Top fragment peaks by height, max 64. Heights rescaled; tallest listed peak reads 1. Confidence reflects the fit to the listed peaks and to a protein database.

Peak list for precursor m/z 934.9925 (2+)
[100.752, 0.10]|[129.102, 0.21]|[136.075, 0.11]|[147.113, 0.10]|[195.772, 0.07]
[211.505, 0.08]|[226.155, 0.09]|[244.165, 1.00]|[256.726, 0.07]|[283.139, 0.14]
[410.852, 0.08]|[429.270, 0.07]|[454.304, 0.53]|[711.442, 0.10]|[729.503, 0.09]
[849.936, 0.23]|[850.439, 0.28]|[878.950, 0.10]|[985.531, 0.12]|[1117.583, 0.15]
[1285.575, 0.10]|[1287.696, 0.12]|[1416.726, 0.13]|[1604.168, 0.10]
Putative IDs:
#1 IGPGQEGLDQYGSIPLPK: probable
Error: +1.3 ppm
Matched intensity: 82%
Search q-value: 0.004
Protein: Phosphate-binding protein PstS 2 (pstS2, P9WGT9)
Position in protein: 339-356
Stretches of unproven order: I1-G2, P3-Q5, G7-L8, D9-Y11, G12-I14, P15-L16
Fragment assignments:
[100.752, 0.10] <?>|[129.102, 0.21] <y1-H2O>|[136.075, 0.11] <immonium Y>|[147.113, 0.10] <y1>|[195.772, 0.07] <?>
[211.505, 0.08] <?>|[226.155, 0.09] <y2-H2O>|[244.165, 1.00] <y2>|[256.726, 0.07] <?>|[283.139, 0.14] <int. PGQ>
[410.852, 0.08] <?>|[429.270, 0.07] <?>|[454.304, 0.53] <y4>|[711.442, 0.10] <y7>|[729.503, 0.09] <?>
[849.936, 0.23] <y16++>|[850.439, 0.28] <y16++ M+1>|[878.950, 0.10] <?>|[985.531, 0.12] <y9-NH3>|[1117.583, 0.15] <y10>
[1285.575, 0.10] <b13-NH3>|[1287.696, 0.12] <y12>|[1416.726, 0.13] <y13>|[1604.168, 0.10] <?>

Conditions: The study's record names Homo sapiens and Mycobacterium tuberculosis H37Rv. Proof-of-concept study testing whether pulmonary tuberculosis can be diagnosed from exhaled breath condensate (EBC) by detecting Mycobacterium tuberculosis lipids, lipoarabinomannan and proteins. Label-free proteomics compared individual EBCs from smear-positive adult TB patients and culture- or smear-positive children with healthy adults, healthy children and adults with bacterial pneumonia, and followed some children during anti-TB treatment. Peptides were produced with trypsin as the protease. For these measurements the instrument was Q Exactive HF-X.